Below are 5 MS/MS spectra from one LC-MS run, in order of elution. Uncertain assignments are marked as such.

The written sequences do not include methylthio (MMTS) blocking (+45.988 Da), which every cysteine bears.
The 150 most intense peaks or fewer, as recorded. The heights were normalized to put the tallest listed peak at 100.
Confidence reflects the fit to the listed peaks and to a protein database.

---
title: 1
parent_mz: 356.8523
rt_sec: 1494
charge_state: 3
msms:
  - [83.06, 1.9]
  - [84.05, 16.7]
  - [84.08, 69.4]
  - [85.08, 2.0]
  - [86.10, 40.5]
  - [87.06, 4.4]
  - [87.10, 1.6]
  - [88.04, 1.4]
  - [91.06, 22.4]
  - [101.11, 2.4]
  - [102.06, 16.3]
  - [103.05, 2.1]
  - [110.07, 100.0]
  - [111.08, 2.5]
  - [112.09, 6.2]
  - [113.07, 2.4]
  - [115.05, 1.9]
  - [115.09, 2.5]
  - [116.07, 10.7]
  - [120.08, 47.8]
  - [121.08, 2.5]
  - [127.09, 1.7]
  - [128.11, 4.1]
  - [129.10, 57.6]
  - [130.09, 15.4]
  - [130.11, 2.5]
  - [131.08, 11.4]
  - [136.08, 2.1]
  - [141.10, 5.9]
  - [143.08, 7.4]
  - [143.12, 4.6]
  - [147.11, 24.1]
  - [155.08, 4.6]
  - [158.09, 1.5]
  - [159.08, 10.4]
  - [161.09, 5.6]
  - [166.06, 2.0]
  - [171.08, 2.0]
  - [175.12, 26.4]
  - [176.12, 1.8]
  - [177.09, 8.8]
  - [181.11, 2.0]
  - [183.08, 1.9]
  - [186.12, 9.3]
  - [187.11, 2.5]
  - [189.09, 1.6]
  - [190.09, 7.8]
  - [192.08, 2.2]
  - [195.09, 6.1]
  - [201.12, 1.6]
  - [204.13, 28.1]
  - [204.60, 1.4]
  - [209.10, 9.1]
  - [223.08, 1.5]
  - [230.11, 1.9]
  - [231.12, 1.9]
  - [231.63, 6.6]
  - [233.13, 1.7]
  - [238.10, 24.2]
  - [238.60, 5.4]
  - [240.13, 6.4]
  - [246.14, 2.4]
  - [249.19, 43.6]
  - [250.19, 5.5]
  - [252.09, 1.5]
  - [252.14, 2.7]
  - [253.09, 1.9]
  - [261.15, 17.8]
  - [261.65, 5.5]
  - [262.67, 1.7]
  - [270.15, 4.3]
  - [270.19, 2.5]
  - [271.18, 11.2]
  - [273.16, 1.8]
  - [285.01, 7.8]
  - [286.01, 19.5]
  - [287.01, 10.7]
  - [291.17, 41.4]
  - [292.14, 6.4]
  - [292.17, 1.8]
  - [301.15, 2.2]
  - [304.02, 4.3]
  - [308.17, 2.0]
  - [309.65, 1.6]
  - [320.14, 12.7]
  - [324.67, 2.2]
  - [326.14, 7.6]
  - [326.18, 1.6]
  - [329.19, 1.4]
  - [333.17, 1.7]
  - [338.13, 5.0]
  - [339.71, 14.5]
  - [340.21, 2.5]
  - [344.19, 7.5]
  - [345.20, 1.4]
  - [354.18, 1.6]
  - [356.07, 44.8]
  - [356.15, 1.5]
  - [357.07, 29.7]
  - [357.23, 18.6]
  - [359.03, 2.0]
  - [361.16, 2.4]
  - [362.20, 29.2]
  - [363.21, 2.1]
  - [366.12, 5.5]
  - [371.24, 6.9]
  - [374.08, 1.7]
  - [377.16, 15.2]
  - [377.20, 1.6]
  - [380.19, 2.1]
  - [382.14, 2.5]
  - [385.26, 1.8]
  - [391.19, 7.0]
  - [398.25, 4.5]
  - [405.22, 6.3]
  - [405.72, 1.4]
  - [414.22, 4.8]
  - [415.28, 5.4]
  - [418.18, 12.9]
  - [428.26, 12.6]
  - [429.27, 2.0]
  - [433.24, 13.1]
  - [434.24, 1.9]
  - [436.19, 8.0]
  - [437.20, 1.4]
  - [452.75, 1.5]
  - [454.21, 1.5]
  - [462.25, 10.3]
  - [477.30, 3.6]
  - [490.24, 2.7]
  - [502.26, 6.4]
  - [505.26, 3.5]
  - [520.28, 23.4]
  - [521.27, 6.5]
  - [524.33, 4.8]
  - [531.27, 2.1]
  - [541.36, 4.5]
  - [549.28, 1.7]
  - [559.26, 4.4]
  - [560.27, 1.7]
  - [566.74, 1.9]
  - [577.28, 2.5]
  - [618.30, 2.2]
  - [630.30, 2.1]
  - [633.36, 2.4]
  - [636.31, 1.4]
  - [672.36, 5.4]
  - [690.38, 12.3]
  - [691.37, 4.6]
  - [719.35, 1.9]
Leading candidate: ST[-18.0106]AHGISAASGK, probability 0.65; or S[-18.0106]TAHGISAASGK, probability 0.20
Same sequence; the site is what is uncertain.
Observed mass: 1067.535 Da
Peak identities (first sequence):
- 147.11: y1
- 204.13: y2
- 291.17: y3
- 362.20: y4
- 433.24: y5
- 633.36: y7
- 690.38: y8
- 414.22: y9 2+
- 171.08: b2
- 190.09: b4 2+
- 436.19: b5
- 549.28: b6
- 636.31: b7
- 354.18: b8 2+
- 129.10: y1-H2O
- 130.09: y1-NH3
- 186.12: y2-H2O
- 187.11: y2-NH3
- 273.16: y3-H2O
- 344.19: y4-H2O
- 502.26: y6-H2O
- 308.17: y7-H2O 2+
- 672.36: y8-H2O
- 405.22: y9-H2O 2+
- 361.16: b4-H2O
- 418.18: b5-H2O
- 531.27: b6-H2O
- 618.30: b7-H2O
- 309.65: b7-H2O 2+
- 143.08: a2
- 230.11: int(SAA)
- 292.14: int(T[-18.0106]AH)
- 84.08: immonium K-NH3
- 86.10: immonium L/I
- 101.11: immonium K
- 110.07: immonium H
- 85.08: immonium K-NH3 isotope
- 87.10: immonium L/I isotope
- 111.08: immonium H isotope
- 130.11: y1-H2O isotope
- 292.17: y3 isotope
- 345.20: y4-H2O isotope
- 363.21: y4 isotope
- 405.72: y9-H2O 2+ isotope
- 434.24: y5 isotope

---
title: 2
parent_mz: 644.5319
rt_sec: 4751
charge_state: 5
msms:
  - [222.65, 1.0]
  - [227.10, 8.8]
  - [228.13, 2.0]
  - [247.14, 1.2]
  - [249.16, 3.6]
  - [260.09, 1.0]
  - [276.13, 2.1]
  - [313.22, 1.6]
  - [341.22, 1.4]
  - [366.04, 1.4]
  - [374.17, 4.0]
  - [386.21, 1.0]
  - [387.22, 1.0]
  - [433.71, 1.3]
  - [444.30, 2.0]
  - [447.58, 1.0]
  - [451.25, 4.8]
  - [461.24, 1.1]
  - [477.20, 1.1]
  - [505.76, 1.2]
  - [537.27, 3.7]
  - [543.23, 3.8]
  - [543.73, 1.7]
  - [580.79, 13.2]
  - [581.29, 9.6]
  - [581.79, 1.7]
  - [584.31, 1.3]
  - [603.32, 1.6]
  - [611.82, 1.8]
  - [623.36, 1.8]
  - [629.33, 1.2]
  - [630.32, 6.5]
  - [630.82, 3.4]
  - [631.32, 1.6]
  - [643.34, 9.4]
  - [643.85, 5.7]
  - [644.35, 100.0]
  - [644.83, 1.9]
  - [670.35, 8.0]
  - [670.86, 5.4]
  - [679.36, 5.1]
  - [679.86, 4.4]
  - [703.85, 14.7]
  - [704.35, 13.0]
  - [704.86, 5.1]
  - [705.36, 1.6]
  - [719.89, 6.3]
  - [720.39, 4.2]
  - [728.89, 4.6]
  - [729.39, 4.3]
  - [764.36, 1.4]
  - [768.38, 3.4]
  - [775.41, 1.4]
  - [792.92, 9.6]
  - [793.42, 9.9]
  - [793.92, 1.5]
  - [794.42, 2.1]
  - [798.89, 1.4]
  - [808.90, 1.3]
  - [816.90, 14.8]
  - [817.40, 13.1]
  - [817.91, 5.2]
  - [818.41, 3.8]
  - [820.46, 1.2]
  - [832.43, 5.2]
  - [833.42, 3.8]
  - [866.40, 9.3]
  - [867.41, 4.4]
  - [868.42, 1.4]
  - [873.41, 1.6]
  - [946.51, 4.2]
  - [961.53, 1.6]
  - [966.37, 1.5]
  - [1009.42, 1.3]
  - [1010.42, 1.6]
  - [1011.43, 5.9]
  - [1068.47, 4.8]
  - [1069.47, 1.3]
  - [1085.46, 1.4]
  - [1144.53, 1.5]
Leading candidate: KIFHQHGIHSATVQPEFVSGDVNEDIRR picked at isotope +2, probability 0.90
Intensity explained: 47%; Observed mass: 3217.623 Da (M+2 peak)
Peak identities:
- 444.30: y3
- 222.65: y3 2+
- 451.25: y7 2+
- 537.27: y9 2+
- 580.79: y10 2+
- 630.32: y11 2+
- 703.85: y12 2+
- 768.38: y13 2+
- 816.90: y14 2+
- 961.53: b8
- 679.36: b12 2+
- 728.89: b13 2+
- 792.92: b14 2+
- 584.31: b10-H2O 2+
- 719.89: b13-H2O 2+
- 227.10: int(PE)
- 228.13: int(VQ)
- 260.09: int(SGD)
- 374.17: int(PEF)
- 581.29: y10 2+ isotope
- 581.79: y10 2+ 2nd isotope
- 630.82: y11 2+ isotope
- 631.32: y11 2+ 2nd isotope
- 679.86: b12 2+ isotope
- 704.35: y12 2+ isotope
- 704.86: y12 2+ 2nd isotope
- 705.36: y12 2+ 3rd isotope
- 720.39: b13-H2O 2+ isotope
- 729.39: b13 2+ isotope
- 793.42: b14 2+ isotope
- 793.92: b14 2+ 2nd isotope
- 794.42: b14 2+ 3rd isotope
- 817.40: y14 2+ isotope
- 817.91: y14 2+ 2nd isotope
- 818.41: y14 2+ 3rd isotope

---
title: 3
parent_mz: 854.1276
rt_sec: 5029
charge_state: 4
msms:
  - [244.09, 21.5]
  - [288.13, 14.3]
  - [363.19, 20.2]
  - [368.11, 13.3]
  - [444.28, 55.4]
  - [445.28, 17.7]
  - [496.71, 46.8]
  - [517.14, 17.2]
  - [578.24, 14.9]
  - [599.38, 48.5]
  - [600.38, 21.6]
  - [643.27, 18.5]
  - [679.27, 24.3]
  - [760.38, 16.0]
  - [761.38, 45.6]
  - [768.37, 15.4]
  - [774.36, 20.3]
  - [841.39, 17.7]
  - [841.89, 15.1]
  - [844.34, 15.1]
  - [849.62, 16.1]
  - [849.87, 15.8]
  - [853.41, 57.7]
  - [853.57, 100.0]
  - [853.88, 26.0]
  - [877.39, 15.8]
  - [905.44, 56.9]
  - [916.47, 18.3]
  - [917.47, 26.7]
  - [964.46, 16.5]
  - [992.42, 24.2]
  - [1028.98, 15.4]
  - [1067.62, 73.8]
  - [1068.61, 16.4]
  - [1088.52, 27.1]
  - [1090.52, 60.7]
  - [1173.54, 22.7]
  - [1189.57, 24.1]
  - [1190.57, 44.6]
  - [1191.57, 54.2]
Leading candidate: NEDQRPHDYSDMDKFPRPSHADFTYSEK picked at isotope +1, probability 0.90
Intensity explained: 28%; Observed mass: 3412.481 Da (M+1 peak)
Peak identities:
- 363.19: y3
- 774.36: y6
- 841.39: y14 2+
- 905.44: y15 2+
- 244.09: b2
- 643.27: b5
- 877.39: b7
- 992.42: b8
- 496.71: b8 2+
- 578.24: b9 2+
- 679.27: b11 2+
- 849.62: p-NH3 4+
- 841.89: y14 2+ isotope
- 849.87: p-NH3 4+ isotope

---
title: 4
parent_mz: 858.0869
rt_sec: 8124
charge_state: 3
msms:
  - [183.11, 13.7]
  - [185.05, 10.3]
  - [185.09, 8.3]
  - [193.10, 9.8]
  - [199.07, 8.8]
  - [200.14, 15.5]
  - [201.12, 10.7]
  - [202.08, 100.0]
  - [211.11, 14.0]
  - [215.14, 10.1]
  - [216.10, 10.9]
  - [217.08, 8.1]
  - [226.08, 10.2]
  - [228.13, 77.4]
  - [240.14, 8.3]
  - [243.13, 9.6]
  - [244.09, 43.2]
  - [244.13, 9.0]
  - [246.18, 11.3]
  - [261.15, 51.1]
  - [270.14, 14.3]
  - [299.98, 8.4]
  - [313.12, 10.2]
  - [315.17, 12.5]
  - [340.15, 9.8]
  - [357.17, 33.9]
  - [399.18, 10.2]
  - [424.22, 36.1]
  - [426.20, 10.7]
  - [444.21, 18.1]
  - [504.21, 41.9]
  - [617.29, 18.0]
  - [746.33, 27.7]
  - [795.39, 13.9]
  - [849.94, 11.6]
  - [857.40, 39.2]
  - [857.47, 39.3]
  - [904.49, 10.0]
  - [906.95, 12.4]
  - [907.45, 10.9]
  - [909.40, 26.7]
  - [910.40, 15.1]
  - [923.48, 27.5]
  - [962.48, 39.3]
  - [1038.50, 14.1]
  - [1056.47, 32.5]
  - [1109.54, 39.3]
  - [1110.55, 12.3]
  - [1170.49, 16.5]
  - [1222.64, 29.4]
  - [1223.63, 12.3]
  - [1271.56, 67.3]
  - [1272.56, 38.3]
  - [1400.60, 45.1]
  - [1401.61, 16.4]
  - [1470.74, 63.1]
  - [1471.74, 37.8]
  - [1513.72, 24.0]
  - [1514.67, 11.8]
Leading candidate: INESWQDNITFIADKEEIYNK picked at isotope +2, probability 0.99
Intensity explained: 49%; Observed mass: 2571.239 Da (M+2 peak)
Peak identities:
- 261.15: y2
- 424.22: y3
- 795.39: y6
- 923.48: y7
- 1038.50: y8
- 1109.54: y9
- 1222.64: y10
- 1470.74: y12
- 906.95: y15 2+
- 228.13: b2
- 357.17: b3
- 444.21: b4
- 244.13: y2-NH3
- 962.48: y16-NH3 2+
- 211.11: b2-NH3
- 340.15: b3-NH3
- 426.20: b4-H2O
- 200.14: a2
- 215.14: int(IT)
- 216.10: int(NE-CO)
- 226.08: int(NE-H2O)
- 243.13: int(EI)
- 244.09: int(NE)
- 315.17: int(ADK)
- 907.45: y15 2+ isotope
- 1110.55: y9 isotope
- 1223.63: y10 isotope
- 1471.74: y12 isotope

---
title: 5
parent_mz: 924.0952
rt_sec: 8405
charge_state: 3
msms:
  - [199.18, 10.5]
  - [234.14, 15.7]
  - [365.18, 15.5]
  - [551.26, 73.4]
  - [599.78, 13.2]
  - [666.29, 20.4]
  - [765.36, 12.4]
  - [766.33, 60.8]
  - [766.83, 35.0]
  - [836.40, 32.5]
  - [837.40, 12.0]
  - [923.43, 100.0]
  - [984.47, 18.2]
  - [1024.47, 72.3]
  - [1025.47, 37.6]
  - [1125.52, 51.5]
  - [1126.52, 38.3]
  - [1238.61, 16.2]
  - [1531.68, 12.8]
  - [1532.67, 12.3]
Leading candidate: IGYFTQHHVDSMDLTTSAVDWMSK picked at isotope +1, probability 0.90
Intensity explained: 79%; Observed mass: 2769.264 Da (M+1 peak)
Peak identities:
- 234.14: y2
- 365.18: y3
- 551.26: y4
- 666.29: y5
- 765.36: y6
- 836.40: y7
- 1024.47: y9
- 1125.52: y10
- 1238.61: y11
- 984.47: b8
- 599.78: b10 2+
- 766.33: b13 2+
- 766.83: b13 2+ isotope
- 837.40: y7 isotope
- 1025.47: y9 isotope
- 1126.52: y10 isotope

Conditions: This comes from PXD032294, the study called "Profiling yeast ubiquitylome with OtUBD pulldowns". The specimen is from Saccharomyces cerevisiae. Experimental condition: material: whole cell lysate, affinity pulldown eluate; medium: YPD; time: mid-exponential phase. For digestion, trypsin was used. Measurements were performed with Q Exactive as the instrument.